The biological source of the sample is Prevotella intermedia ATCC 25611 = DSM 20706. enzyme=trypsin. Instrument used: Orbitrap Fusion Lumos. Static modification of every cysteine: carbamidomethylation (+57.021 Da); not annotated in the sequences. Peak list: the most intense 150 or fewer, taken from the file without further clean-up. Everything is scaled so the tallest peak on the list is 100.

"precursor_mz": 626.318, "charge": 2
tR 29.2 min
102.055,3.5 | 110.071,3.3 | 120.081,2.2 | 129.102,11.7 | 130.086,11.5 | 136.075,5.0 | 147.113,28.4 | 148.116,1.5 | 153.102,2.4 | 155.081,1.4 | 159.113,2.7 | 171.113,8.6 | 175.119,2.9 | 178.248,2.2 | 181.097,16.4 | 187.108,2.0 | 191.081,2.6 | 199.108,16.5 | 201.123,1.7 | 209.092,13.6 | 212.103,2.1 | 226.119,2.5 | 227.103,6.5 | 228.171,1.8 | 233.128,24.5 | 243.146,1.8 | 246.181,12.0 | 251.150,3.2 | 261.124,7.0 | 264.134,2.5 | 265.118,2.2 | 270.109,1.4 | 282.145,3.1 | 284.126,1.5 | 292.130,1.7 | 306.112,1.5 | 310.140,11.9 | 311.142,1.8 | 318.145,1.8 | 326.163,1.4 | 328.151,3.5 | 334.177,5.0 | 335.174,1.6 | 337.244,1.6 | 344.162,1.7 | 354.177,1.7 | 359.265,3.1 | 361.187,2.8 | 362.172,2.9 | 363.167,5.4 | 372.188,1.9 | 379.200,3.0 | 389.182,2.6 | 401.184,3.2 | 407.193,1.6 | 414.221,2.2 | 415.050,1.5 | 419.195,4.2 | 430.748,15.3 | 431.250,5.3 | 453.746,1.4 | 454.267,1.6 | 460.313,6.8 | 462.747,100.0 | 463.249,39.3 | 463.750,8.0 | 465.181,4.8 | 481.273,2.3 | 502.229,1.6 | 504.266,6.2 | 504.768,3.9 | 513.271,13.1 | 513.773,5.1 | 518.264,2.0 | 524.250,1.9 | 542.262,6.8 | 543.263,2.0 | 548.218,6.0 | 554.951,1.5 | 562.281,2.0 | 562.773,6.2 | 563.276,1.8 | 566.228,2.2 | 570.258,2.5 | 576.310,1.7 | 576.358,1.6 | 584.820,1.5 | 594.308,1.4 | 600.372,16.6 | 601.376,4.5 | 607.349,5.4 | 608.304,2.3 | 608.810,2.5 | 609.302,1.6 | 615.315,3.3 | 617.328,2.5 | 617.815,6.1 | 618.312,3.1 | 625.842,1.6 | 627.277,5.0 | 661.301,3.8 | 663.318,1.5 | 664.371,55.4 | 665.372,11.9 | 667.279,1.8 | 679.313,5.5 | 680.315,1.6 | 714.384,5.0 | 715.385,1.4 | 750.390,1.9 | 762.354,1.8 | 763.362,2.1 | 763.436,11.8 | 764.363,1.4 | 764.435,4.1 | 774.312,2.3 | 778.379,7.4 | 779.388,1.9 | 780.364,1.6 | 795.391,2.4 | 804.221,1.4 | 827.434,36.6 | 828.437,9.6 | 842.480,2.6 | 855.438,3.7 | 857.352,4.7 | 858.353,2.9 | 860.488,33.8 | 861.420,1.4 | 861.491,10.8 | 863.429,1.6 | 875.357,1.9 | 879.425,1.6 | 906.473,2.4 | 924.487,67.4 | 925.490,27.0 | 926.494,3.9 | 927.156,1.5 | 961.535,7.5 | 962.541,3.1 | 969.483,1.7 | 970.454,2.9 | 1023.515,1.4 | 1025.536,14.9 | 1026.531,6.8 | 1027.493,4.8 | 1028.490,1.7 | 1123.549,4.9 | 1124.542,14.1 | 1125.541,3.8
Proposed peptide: EPTPYGM(+15.99)TLVK 0.99
Formula: C56H90N12O18S | Explained intensity: 74% | Bond coverage: 9 of 10 | Neutral mass: 1250.621 Da
Ions assigned:
- 102.055: a1
- 129.102: y1-H2O
- 130.086: y1-NH3
- 136.075: Y immonium
- 147.113: y1
- 148.116: y1+i
- 199.108: a2
- 209.092: b2-H2O
- 227.103: b2
- 228.171: y2-H2O
- 233.128: int(PY-CO)
- 246.181: y2
- 261.124: int(PY)
- 306.112: int(GM(+15.99)T)
- 310.140: b3-H2O
- 311.142: b3-H2O+i
- 318.145: int(PYG)
- 328.151: b3
- 344.162: int(TPY-H2O)
- 359.265: y3
- 362.172: int(TPY)
- 407.193: b4-H2O
- 414.221: y7^2
- 419.195: int(TPYG)
- 430.748: y8-CH4SO^2
- 431.250: y8-CH4SO^2+i
- 453.746: y8-H2O^2
- 460.313: y4
- 462.747: y8^2
- 463.249: y8^2+i
- 463.750: y8^2+2i
- 465.181: int(PYGM(+15.99))
- 481.273: y9-CH4SO^2
- 504.266: y9-H2O^2
- 504.768: y9-H2O^2+i
- 513.271: y9^2
- 513.773: y9^2+i
- 566.228: int(PYGM(+15.99)T)
- 570.258: b5-H2O
- 600.372: y6-CH4SO
- 601.376: y6-CH4SO+i
- 607.349: y5
- 664.371: y6
- 665.372: y6+i
- 679.313: int(PYGM(+15.99)TL)
- 680.315: int(PYGM(+15.99)TL)+i
- 763.436: y7-CH4SO
- 764.435: y7-CH4SO+i
- 774.312: b7-H2O
- 827.434: y7
- 828.437: y7+i
- 860.488: y8-CH4SO
- 861.491: y8-CH4SO+i
- 875.357: b8-H2O
- 906.473: y8-H2O
- 924.487: y8
- 925.490: y8+i
- 926.494: y8+2i
- 961.535: y9-CH4SO
- 962.541: y9-CH4SO+i
- 1025.536: y9
- 1026.531: y9+i